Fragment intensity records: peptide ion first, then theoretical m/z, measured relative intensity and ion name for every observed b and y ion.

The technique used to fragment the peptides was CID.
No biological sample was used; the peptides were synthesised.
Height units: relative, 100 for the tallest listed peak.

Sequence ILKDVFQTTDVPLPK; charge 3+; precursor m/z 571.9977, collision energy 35
227.175 | 18 (b2+); 227.655 | 6 (y4++); 244.166 | 18 (y2+); 385.226 | 12 (y7++); 422.750 | 24 (b7++); 435.750 | 18 (y8++); 454.302 | 35 (y4+); 473.274 | 18 (b8++); 499.779 | 12 (y9++); 523.798 | 29 (b9++);
553.371 | 29 (y5+); 581.311 | 6 (b10++); 630.845 | 18 (b11++); 668.398 | 71 (y6+); 680.361 | 6 (y12++); 716.434 | 24 (b6+); 735.914 | 82 (b13++); 744.409 | 100 (y13++); 769.445 | 47 (y7+); 800.951 | 18 (y14++);
844.493 | 18 (b7+); 870.493 | 47 (y8+); 945.540 | 6 (b8+)

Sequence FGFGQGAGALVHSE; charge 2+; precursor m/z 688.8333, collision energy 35
205.097 | 2 (b2+); 235.092 | 3 (y2+); 352.166 | 7 (b3+); 356.685 | 2 (y7++); 372.151 | 34 (y3+); 409.187 | 6 (b4+); 471.220 | 21 (y4+); 484.743 | 2 (y10++); 513.254 | 8 (y11++); 537.246 | 29 (b5+);
571.791 | 24 (b12++); 584.304 | 51 (y5+); 586.788 | 34 (y12++); 594.267 | 5 (b6+); 615.307 | 39 (b13++); 655.341 | 14 (y6+); 665.304 | 23 (b7+); 712.362 | 71 (y7+); 722.326 | 2 (b8+); 783.400 | 30 (y8+);
793.363 | 13 (b9+); 840.421 | 100 (y9+); 906.447 | 12 (b10+); 968.480 | 11 (y10+); 1005.515 | 26 (b11+); 1025.501 | 40 (y11+); 1142.574 | 9 (b12+); 1172.569 | 4 (y12+); 1229.591 | 3 (y13+)

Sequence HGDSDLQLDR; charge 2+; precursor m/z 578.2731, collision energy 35
175.119 | 11 (y1+); 195.088 | 17 (b2+); 256.590 | 5 (b5++); 290.146 | 4 (y2+); 310.115 | 13 (b3+); 313.132 | 2 (b6++); 377.162 | 3 (b7++); 380.203 | 1 (y6++); 397.147 | 5 (b4+); 403.230 | 9 (y3+);
423.719 | 3 (y7++); 433.704 | 2 (b8++); 481.233 | 2 (y8++); 491.217 | 3 (b9++); 509.744 | 3 (y9++); 512.174 | 57 (b5+); 531.289 | 18 (y4+); 625.258 | 11 (b6+); 644.373 | 73 (y5+); 753.316 | 25 (b7+);
759.400 | 21 (y6+); 846.432 | 49 (y7+); 866.400 | 8 (b8+); 961.458 | 49 (y8+); 981.427 | 39 (b9+); 1018.480 | 100 (y9+)

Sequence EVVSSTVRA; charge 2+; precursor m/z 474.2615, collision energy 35
229.118 | 20 (b2+); 246.156 | 30 (y2+); 310.672 | 11 (y6++); 328.187 | 9 (b3+); 345.224 | 21 (y3+); 360.206 | 40 (y7++); 409.740 | 3 (y8++); 415.219 | 13 (b4+); 429.738 | 22 (b8++); 446.272 | 41 (y4+);
502.251 | 2 (b5+); 533.304 | 45 (y5+); 603.298 | 3 (b6+); 620.336 | 100 (y6+); 702.367 | 2 (b7+); 719.405 | 43 (y7+)